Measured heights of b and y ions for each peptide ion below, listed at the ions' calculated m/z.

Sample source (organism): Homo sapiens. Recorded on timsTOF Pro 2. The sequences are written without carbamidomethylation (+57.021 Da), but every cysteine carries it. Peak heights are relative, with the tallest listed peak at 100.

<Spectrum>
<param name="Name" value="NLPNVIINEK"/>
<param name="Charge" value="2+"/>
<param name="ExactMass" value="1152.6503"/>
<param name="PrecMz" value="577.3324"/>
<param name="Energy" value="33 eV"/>
<masses>390.20 503.28 538.30 616.37 651.38 715.43 764.47 829.48 926.53 1039.61</masses>
<heights>26.3 17.5 23.9 90.5 13.5 30.8 20.6 28.9 100.0 23.9</heights>
<annotation>"y3" "y4" "b5" "y5" "b6" "y6" "b7" "y7" "y8" "y9"</annotation>
</Spectrum>

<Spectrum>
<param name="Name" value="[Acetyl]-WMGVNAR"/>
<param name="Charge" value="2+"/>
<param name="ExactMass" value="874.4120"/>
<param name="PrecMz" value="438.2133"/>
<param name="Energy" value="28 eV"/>
<masses>360.14 360.20 417.16 459.27 516.29 647.33 701.31</masses>
<heights>9.9 5.2 18.8 24.2 72.0 100.0 25.1</heights>
<annotation>"b2" "y3" "b3" "y4" "y5" "y6" "b6"</annotation>
</Spectrum>

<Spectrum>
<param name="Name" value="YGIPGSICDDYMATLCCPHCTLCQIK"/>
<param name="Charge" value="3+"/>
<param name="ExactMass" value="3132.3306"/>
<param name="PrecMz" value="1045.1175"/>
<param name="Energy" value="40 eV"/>
<masses>334.18 388.26 488.25 548.29 578.78 688.37 762.42 845.88 881.40 922.45 1143.48 1223.49 1280.04 1293.53 1323.55 1352.06 1400.59</masses>
<heights>79.4 100.0 44.9 78.4 54.6 55.7 49.7 50.8 92.4 43.2 35.1 75.7 62.2 4.9 25.4 23.2 54.6</heights>
<annotation>"b3" "y3" "b5" "y4" "y9^2+" "b7" "y6" "y13^2+" "y14^2+" "y7" "y18^2+" "y19^2+" "y20^2+" "b22^2+" "y21^2+" "y22^2+" "y23^2+"</annotation>
</Spectrum>

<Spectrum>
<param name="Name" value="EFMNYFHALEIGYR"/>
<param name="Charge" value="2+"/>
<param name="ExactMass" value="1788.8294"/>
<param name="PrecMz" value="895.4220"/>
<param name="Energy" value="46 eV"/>
<masses>277.12 395.20 408.16 508.29 637.33 685.27 750.41 821.45 832.33 958.51 969.39 1040.43 1105.58 1268.64 1282.56</masses>
<heights>100.0 70.9 78.2 49.2 95.2 90.3 63.7 67.7 31.4 78.2 7.3 63.7 64.5 59.7 54.8</heights>
<annotation>"b2" "y3" "b3" "y4" "y5" "b5" "y6" "y7" "b6" "y8" "b7" "b8" "y9" "y10" "b10"</annotation>
</Spectrum>

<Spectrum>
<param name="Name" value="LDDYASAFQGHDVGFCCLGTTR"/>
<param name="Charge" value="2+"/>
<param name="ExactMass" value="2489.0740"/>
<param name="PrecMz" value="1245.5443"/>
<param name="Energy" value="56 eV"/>
<masses>344.15 578.25 665.28 707.35 736.31 867.38 883.38 1011.44 1014.45 1068.46 1071.47 1205.52 1285.57 1419.62 1422.63 1479.65 1607.71</masses>
<heights>100.0 49.2 47.6 47.6 75.1 43.8 31.9 35.1 19.5 13.0 30.8 51.9 49.7 40.0 58.9 34.1 42.7</heights>
<annotation>"b3" "b5" "b6" "y6" "b7" "y7" "b8" "b9" "y8" "b10" "y9" "b11" "y11" "b13" "y12" "y13" "y14"</annotation>
</Spectrum>

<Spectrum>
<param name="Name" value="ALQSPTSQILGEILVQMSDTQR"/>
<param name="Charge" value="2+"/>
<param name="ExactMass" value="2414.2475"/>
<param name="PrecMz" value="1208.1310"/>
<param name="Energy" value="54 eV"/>
<masses>303.18 404.23 606.28 685.35 737.32 865.38 1039.58 1190.62 1338.73 1376.68 1602.85</masses>
<heights>77.2 52.1 86.2 62.9 6.6 35.9 46.1 65.3 46.7 100.0 37.7</heights>
<annotation>"y2" "y3" "y5" "b7" "y6" "y7" "b10" "y10" "b13" "y12" "y14"</annotation>
</Spectrum>

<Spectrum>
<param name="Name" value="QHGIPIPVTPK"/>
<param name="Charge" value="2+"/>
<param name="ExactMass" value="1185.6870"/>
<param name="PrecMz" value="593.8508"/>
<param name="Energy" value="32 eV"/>
<masses>244.17 266.12 323.15 345.21 436.23 444.28 533.28 541.33 646.37 654.42 743.42 751.47 842.49 864.56 921.58 943.54 1058.64</masses>
<heights>14.7 6.1 8.0 8.9 13.0 9.9 5.8 11.5 9.9 9.7 3.4 100.0 12.6 14.9 24.4 3.6 3.7</heights>
<annotation>"y2" "b2" "b3" "y3" "b4" "y4" "b5" "y5" "b6" "y6" "b7" "y7" "b8" "y8" "y9" "b9" "y10"</annotation>
</Spectrum>

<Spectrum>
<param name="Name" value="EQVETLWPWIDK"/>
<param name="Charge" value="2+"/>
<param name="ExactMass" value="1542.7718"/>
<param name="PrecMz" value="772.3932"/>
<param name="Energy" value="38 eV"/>
<masses>258.11 357.18 375.22 486.22 561.30 658.36 700.35 844.44 886.43 957.52 1058.57 1187.61 1286.68 1397.67</masses>
<heights>60.9 41.6 90.0 44.7 77.6 100.0 65.8 62.7 75.8 57.8 52.8 43.5 29.2 72.1</heights>
<annotation>"b2" "b3" "y3" "b4" "y4" "y5" "b6" "y6" "b7" "y7" "y8" "y9" "y10" "b11"</annotation>
</Spectrum>

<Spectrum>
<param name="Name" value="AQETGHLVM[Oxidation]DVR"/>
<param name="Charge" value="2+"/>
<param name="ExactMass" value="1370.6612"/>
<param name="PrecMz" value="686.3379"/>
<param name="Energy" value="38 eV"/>
<masses>274.19 389.21 536.25 624.27 635.32 737.36 748.40 836.43 942.48 1098.49 1172.57</masses>
<heights>60.8 100.0 56.7 50.0 100.0 35.8 62.2 31.1 82.4 34.4 59.5</heights>
<annotation>"y2" "y3" "y4" "b6" "y5" "b7" "y6" "b8" "y8" "b10" "y10"</annotation>
</Spectrum>

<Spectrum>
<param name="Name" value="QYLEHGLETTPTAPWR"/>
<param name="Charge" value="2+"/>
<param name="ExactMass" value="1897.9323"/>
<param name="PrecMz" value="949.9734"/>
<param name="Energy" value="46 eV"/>
<masses>292.13 458.25 529.29 630.34 671.31 727.39 828.44 929.48 1228.63</masses>
<heights>95.4 39.5 50.0 36.6 48.8 100.0 33.1 52.3 29.1</heights>
<annotation>"b2" "y3" "y4" "y5" "b5" "y6" "y7" "y8" "y11"</annotation>
</Spectrum>

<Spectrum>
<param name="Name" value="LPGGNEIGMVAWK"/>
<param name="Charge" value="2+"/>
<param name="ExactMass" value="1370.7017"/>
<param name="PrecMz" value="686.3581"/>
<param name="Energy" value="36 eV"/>
<masses>325.19 333.19 404.23 503.30 568.27 634.34 681.36 691.36 738.38 804.44 869.42 933.49 968.49 1039.52 1047.53 1104.55 1161.57</masses>
<heights>53.3 54.5 86.1 57.0 54.5 50.3 55.2 100.0 42.4 80.0 58.8 69.7 52.7 43.0 15.8 57.0 24.9</heights>
<annotation>"b4" "y2" "y3" "y4" "b6" "y5" "b7" "y6" "b8" "y7" "b9" "y8" "b10" "b11" "y9" "y10" "y11"</annotation>
</Spectrum>